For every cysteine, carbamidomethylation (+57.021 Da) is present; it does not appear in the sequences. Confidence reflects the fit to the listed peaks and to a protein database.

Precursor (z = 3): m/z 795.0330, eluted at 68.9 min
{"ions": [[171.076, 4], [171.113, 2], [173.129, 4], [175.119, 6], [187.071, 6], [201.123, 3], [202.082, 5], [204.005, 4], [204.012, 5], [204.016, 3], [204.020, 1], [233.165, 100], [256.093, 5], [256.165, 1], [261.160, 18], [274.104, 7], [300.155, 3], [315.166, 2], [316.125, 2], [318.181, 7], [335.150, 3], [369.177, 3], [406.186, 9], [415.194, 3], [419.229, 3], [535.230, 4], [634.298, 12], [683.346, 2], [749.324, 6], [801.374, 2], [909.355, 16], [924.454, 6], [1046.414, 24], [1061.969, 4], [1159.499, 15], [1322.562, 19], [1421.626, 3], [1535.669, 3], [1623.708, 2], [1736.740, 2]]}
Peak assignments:
171.113	IG internal
173.129	SL-28 internal
175.119	y1
187.071	GE internal
201.123	SL internal
202.082	NS internal
233.165	a2
256.093	GES-18 internal
261.160	b2
274.104	GES internal
300.155	IGE internal
315.166	SLN internal
316.125	NSN internal
318.181	b3
335.150	y2
406.186	y3
415.194	NSNV internal
535.230	y4
634.298	y5
749.324	y6
909.355	y7
1046.414	y8
1061.969	y18(2+)
1159.499	y9
1322.562	y10
1421.626	y11
1535.669	y12
1736.740	y14
Putative IDs:
  FIGESLNSNVYLHCDVEACR [99%]
Modified residues: only the fixed ones
Molecular formula: C101H155N29O34S2
Error: +1.6 ppm

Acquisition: Digestion of the proteins employed trypsin. For these measurements the instrument was Q Exactive.